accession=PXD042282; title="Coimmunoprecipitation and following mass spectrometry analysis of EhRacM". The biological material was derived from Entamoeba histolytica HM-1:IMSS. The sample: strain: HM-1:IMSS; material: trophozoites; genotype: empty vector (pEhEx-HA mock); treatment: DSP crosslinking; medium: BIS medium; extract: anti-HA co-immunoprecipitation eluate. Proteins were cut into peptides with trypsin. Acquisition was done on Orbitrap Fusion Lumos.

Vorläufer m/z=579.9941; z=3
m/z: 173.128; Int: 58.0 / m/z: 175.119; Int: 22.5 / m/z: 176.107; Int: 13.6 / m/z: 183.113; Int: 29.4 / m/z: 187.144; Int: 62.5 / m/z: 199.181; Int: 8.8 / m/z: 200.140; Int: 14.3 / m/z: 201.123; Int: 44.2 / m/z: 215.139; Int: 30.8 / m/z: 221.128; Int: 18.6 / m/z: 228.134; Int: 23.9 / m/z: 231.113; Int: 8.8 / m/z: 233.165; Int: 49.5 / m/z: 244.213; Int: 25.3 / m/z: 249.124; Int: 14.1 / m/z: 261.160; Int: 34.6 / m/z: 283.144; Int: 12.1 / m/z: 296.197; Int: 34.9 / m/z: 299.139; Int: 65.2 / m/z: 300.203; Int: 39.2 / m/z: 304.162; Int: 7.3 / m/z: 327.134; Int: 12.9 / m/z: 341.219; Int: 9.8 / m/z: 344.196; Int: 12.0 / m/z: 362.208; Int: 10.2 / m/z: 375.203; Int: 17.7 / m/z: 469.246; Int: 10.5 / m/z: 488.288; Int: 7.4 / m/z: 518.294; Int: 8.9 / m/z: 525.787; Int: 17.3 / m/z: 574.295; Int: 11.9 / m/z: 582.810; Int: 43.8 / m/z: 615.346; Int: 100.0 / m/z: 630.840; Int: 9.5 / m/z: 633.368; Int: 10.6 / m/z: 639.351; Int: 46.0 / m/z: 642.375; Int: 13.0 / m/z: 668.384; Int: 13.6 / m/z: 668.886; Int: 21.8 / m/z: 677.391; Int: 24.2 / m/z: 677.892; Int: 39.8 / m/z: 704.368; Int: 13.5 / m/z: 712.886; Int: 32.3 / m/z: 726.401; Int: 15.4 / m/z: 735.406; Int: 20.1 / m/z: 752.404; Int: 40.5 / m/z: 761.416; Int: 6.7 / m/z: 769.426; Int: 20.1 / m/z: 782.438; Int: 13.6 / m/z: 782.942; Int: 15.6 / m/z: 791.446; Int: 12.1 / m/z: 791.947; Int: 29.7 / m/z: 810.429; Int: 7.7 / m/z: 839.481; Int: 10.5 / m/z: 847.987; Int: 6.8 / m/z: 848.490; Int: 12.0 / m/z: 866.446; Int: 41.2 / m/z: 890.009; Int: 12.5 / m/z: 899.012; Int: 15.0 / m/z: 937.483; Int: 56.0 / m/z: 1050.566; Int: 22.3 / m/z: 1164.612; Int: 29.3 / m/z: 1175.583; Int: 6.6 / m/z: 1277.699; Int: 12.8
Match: VTLFLNLANHPTIER (99%)
PTMs: none | Formula: C79H128N22O22 | Calculated mass: 1736.9574 Da | Bonds covered: 12 of 14 | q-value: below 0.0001 | Protein match: Vacuolar proton pump subunit B (EHI_189850, A0A8U0WP39) | Protein positions: 234-248 | Species: Entamoeba histolytica | Observed mass: 1736.960 Da | Residues whose order the peaks leave open: V1-T2, T12-I13
Peak annotations: y(1) = 175.119; y(2) = 304.162; y(4) = 518.294; y(5) = 615.346; y(6) = 752.404; y(7) = 866.446; y(8) = 937.483; y(8)²⁺ = 469.246; y(9) = 1050.566; y(9)²⁺ = 525.787; y(10) = 1164.612; y(10)²⁺ = 582.810; y(11) = 1277.699; y(11)²⁺ = 639.351; y(12)²⁺ = 712.886; y(13)²⁺ = 769.426; b(2) = 201.123; y(10)-NH3²⁺ = 574.295; y(11)-NH3²⁺ = 630.840; y(12)-NH3²⁺ = 704.368; b(2)-H2O = 183.113; b(3)-H2O = 296.197; a(2) = 173.128; internal-TL-CO = 187.144; internal-LN-CO = 200.140; internal-TL = 215.139; internal-LN = 228.134; internal-LF-CO = 233.165; internal-LF = 261.160; internal-LNL = 341.219; internal-TLF-H2O = 344.196; internal-TLF = 362.208; internal-FLN = 375.203; internal-LFLN = 488.288